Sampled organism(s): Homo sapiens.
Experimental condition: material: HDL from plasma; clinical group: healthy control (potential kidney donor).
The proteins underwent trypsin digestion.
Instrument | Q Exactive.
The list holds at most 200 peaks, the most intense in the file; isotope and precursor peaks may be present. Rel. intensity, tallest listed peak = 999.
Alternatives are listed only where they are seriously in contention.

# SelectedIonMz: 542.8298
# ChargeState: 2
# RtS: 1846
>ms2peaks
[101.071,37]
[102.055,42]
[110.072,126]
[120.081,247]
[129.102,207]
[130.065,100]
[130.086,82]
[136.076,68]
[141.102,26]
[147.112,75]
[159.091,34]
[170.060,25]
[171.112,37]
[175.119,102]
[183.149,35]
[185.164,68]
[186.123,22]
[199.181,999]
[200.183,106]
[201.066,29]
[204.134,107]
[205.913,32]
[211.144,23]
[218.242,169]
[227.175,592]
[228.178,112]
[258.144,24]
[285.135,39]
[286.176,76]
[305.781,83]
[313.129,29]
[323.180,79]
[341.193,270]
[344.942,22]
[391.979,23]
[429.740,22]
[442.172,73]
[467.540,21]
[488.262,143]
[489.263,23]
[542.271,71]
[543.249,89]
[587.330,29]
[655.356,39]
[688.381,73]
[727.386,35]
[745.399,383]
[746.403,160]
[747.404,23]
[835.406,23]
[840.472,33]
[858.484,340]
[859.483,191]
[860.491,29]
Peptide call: LLIGTVFH(+57.02)K
Estimated probability: 35%
Lower-ranked matches: ILIGTVFH(+57.02)K (35%)
Observed mass: 1083.645 Da
Annotated peaks (first sequence):
147.112  y1
341.193  y2
488.262  y3
587.330  y4
688.381  y5
745.399  y6
858.484  y7
429.740  y7^2+
227.175  b2
129.102  y1-18
130.086  y1-17
323.180  y2-18
727.386  y6-18
840.472  y7-18
199.181  a2
171.112  int IG
258.144  int GTV
542.271  int TVFH(+57.02)
110.072  imm(H)
120.081  imm(F)
200.183  a2 isotope
228.178  b2 isotope
489.263  y3 isotope
746.403  y6 isotope
747.404  y6 2nd isotope
859.483  y7 isotope
860.491  y7 2nd isotope